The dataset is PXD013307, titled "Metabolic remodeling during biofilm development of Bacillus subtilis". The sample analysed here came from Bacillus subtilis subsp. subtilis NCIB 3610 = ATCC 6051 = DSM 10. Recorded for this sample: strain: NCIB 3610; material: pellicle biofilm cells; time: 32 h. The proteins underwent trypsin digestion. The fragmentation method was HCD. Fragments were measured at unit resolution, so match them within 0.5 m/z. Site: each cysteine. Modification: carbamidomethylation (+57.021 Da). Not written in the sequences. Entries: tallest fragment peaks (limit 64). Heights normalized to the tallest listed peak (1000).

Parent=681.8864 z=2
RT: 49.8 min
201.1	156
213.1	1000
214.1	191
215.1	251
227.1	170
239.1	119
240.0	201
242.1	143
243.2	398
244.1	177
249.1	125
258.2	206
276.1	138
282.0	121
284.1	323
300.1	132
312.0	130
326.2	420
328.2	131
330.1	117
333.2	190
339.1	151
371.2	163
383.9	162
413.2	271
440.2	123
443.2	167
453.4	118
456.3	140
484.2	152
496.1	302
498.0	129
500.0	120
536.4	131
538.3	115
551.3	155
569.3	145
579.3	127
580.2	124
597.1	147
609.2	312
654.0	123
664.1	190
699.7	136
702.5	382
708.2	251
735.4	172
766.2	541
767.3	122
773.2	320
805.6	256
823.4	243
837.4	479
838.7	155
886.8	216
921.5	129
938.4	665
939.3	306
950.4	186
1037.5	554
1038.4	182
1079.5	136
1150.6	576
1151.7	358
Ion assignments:
333.2  y3
496.1  y4
609.2  y5
708.2  y6
823.4  y7
938.4  y8
1037.5  y9
1150.6  y10
213.1  b2
326.2  b3
939.3  y8+i
1038.4  y9+i
1151.7  y10+i
Matches:
- VILVDDVLYTGR - 0.99
Elemental formula: C62H103N15O19
Precursor mass error: +2.0 ppm
Cleavages seen: 8 of 11
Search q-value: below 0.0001
Protein: Bifunctional protein PyrR (pyrR, P39765)
Position in protein: 101-112
Species: Bacillus subtilis
Observed mass: 1361.758 Da